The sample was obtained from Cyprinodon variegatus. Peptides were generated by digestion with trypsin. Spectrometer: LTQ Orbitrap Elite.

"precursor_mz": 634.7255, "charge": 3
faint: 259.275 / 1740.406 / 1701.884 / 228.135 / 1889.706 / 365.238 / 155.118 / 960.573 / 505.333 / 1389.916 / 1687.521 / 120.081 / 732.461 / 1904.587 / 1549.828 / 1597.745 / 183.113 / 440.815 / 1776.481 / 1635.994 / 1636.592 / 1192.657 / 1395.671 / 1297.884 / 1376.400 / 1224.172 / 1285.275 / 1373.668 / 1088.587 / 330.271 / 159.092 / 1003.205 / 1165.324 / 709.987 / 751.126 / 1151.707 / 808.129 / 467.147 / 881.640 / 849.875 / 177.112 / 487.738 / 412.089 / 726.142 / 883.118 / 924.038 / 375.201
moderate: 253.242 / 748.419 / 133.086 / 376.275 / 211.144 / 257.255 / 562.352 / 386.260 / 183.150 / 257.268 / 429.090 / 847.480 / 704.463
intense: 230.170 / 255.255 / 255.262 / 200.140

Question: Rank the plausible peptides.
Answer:
#1 NLFK(tmt)PLIVGEWK(tmt): 0.99

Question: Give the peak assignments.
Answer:
376.28,y(1)
562.35,y(2)
748.42,y(4)
847.48,y(5)
960.57,y(6)
228.14,b(2)
375.20,b(3)
732.46,b(4)
200.14,a(2)
704.46,a(4)
120.08,Imm-F
159.09,Imm-W
230.17,intact tag

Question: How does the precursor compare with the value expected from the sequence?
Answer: That is an error of +0.1 ppm, since the calculated m/z is 634.7254.